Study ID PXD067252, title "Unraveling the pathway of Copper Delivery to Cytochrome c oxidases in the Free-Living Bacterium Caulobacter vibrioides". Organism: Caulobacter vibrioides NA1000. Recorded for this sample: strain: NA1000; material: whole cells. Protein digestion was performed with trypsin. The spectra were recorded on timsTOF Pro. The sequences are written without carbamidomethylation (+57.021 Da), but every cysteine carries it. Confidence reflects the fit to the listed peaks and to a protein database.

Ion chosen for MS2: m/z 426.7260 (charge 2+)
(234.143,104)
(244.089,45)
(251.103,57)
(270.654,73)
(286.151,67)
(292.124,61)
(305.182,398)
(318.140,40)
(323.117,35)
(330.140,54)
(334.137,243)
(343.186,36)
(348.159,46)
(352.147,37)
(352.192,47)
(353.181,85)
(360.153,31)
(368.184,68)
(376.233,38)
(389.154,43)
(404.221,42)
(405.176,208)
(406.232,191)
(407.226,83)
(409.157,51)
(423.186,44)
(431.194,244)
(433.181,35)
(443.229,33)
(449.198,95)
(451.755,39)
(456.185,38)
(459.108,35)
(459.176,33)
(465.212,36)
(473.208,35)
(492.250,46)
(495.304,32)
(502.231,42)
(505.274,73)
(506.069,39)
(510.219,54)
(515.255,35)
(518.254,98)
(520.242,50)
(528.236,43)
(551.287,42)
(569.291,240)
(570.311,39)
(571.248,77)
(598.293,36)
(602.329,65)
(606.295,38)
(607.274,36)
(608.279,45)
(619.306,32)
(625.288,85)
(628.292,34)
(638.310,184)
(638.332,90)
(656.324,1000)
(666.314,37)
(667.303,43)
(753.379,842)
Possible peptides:
1. VPSYTASK | 99%
Modified residues: none; Bonds covered: 6 of 7; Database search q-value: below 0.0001; Precursor neutral mass: 851.437 Da; Order not shown by the fragments: S7-K8
Fragment annotation: y2 = 234.14, internal SY = 251.10, y3 = 305.18, internal SYT-H2O = 334.14, internal SYT = 352.15, y7-H2O++ = 368.18, y4 = 406.23, internal SYTA = 423.19, internal PSYTA = 520.24, y5-H2O = 551.29, y5 = 569.29, internal PSYTAS = 607.27, b6 = 619.31, y6-H2O = 638.31, y6 = 656.32, y7 = 753.38